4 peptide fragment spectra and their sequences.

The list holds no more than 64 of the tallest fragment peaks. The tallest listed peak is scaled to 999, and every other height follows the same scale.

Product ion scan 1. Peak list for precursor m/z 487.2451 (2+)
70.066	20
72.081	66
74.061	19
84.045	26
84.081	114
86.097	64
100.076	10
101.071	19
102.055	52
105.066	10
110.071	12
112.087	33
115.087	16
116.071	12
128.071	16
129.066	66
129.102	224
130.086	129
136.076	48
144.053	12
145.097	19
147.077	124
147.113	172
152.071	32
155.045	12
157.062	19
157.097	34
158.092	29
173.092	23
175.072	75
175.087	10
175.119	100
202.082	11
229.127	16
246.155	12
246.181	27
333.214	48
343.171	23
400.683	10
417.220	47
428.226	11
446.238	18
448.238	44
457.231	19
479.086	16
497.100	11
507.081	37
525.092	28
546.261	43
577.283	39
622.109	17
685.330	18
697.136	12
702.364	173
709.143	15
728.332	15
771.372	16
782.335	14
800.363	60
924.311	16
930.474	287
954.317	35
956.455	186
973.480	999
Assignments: {"175.119": "y1", "246.155": "y2", "417.220": "y4", "546.261": "y5", "702.364": "y6", "157.097": "b1", "428.226": "b3", "728.332": "b6", "158.092": "y1-NH3", "229.127": "y2-NH3", "343.171": "y3-NH3", "800.363": "y7-NH3", "400.683": "y7-NH3++", "782.335": "b7-NH3", "129.102": "a1", "973.480": "parent", "84.045": "E-H2O immonium", "86.097": "L/I immonium", "102.055": "E immonium", "112.087": "R-NH3 immonium"}
Leading candidate: [+43.0058]-IDREGNAR
Confidence: fairly high
Precursor mass error: +2.0 ppm | Share of listed intensity explained: 50%

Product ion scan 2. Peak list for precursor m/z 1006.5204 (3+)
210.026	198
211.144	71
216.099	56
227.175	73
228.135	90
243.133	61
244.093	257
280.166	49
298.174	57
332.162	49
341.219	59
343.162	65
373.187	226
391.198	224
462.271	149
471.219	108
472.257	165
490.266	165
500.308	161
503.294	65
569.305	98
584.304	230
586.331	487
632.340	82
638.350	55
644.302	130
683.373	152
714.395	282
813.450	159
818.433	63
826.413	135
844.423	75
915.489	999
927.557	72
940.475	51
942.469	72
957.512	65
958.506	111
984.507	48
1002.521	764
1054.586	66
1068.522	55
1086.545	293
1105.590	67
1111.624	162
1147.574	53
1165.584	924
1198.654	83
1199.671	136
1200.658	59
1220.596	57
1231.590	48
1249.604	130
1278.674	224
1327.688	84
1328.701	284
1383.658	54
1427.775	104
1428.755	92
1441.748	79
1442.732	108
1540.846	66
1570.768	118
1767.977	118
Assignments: {"503.294": "y5", "632.340": "y6", "818.433": "y8", "915.489": "y9", "1002.521": "y10", "1165.584": "y11", "1278.674": "y12", "1570.768": "y14", "391.198": "b4", "490.266": "b5", "1220.596": "b12", "984.507": "y10-H2O", "1147.574": "y11-H2O", "373.187": "b4-H2O", "472.257": "b5-H2O", "569.305": "b6-H2O", "1428.755": "b14-H2O", "462.271": "a5", "216.099": "int SAG", "227.175": "int LL", "228.135": "int NL", "243.133": "int LE", "644.302": "int PGDFNL"}
Leading candidate: SVFGVPGDFNLSLLEYLYSPSVESAGLR selected as M+1
Confidence: fairly high
Share of listed intensity explained: 50%

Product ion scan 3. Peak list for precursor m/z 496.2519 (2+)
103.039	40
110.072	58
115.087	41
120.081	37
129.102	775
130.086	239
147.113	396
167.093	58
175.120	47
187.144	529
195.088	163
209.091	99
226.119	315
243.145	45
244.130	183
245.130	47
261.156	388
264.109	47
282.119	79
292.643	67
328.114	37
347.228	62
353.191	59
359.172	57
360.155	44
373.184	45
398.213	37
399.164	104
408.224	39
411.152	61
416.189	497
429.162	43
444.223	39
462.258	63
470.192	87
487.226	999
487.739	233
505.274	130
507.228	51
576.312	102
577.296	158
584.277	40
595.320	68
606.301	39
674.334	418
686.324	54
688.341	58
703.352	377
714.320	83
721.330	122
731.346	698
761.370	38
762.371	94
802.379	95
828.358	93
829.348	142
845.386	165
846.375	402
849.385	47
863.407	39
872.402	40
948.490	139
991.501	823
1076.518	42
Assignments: {"147.113": "y1", "261.156": "y2", "408.224": "y3", "505.274": "y4", "576.312": "y5", "416.189": "b3", "487.226": "b4", "584.277": "b5", "292.643": "b5++", "731.346": "b6", "845.386": "b7", "129.102": "y1-H2O", "130.086": "y1-NH3", "243.145": "y2-H2O", "244.130": "y2-NH3", "399.164": "b3-NH3", "714.320": "b6-NH3", "828.358": "b7-NH3", "703.352": "a6", "487.739": "parent-NH3++", "991.501": "parent", "245.130": "int PF", "359.172": "int PFN", "120.081": "F immonium"}
Leading candidate: [+43.0058]-RTDAPFNK
Confidence: fairly high
Precursor mass error: +1.0 ppm | Share of listed intensity explained: 62%

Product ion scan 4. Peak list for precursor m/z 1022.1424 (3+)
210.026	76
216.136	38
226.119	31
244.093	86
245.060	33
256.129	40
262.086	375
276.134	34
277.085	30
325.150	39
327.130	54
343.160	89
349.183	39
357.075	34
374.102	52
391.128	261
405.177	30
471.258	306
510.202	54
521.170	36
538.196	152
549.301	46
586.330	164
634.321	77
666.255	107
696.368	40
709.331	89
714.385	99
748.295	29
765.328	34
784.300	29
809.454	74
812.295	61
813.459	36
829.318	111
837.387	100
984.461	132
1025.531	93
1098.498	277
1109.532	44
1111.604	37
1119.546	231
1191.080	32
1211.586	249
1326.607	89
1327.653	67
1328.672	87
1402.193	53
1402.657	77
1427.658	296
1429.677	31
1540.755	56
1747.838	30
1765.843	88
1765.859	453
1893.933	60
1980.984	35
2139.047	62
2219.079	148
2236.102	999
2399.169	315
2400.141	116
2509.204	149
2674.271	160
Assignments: {"349.183": "y3", "549.301": "y5", "709.331": "y6", "837.387": "y7", "984.461": "y8", "1098.498": "y9", "1211.586": "y10", "1326.607": "y11", "1427.658": "y12", "1540.755": "y13", "1765.859": "y15", "1893.933": "y16", "1980.984": "y17", "2139.047": "y19", "2236.102": "y20", "2399.169": "y21", "2674.271": "y23", "262.086": "b2", "391.128": "b3", "538.196": "b4", "666.255": "b5", "829.318": "b6", "1747.838": "y15-H2O", "2219.079": "y20-NH3", "1191.080": "y21-H2O++", "2509.204": "y22-H2O", "245.060": "b2-NH3", "327.130": "b3-CH4SO", "374.102": "b3-NH3", "521.170": "b4-NH3", "812.295": "b6-NH3", "510.202": "a4", "216.136": "int SK", "226.119": "int PQ", "256.129": "int PGT", "276.134": "int FQ", "277.085": "int M[+15.9949]E", "343.160": "int DIN", "405.177": "int EFQ", "471.258": "int PGTSK"}
Leading candidate: NM[+15.9949]EFQYPGTSKPQITDINFQC[+57.0215]SLSSR
Confidence: high
Precursor mass error: -0.4 ppm | Share of listed intensity explained: 77%

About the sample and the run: The study's record names Chlamydomonas reinhardtii and Saccharomyces cerevisiae. Digestion: trypsin. MS used: Q Exactive HF. The software merged each recognised isotope cluster into one peak at charge 1.